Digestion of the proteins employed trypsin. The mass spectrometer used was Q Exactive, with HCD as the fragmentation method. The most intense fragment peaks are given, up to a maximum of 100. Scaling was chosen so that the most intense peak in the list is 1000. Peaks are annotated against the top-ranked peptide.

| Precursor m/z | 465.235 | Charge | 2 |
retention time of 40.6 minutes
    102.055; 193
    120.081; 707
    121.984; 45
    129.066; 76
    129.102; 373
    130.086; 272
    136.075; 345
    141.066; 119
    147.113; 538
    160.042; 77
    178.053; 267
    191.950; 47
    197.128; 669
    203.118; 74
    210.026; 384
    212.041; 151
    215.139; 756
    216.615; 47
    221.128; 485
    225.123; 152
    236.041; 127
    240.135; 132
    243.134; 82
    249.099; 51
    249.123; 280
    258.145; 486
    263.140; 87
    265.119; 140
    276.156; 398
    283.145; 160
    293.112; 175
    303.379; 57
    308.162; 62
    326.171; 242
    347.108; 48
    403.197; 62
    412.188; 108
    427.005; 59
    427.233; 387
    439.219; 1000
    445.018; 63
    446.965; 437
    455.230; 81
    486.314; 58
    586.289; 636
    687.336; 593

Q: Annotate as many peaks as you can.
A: 102.055 a1 | 120.081 immonium F | 129.102 y1-H2O | 130.086 y1-NH3 | 136.075 immonium Y | 147.113 y1 | 215.139 a2 | 221.128 TF-CO internal | 225.123 b2-H2O | 243.134 b2 | 249.123 TF internal | 258.145 y2-H2O | 265.119 YE-CO internal | 276.156 y2 | 293.112 YE internal | 326.171 b3-H2O | 412.188 TFY internal | 439.219 y3 | 586.289 y4 | 687.336 y5

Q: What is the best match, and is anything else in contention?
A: ELTFYEK [highly likely]

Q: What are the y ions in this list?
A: y1, y2, y3, y4 and y5.

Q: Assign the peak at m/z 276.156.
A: That peak, m/z 276.156, is y2: the last 2 residues (EK), charge 1+.

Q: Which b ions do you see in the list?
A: b2.

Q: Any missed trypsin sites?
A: Missed sites: 0.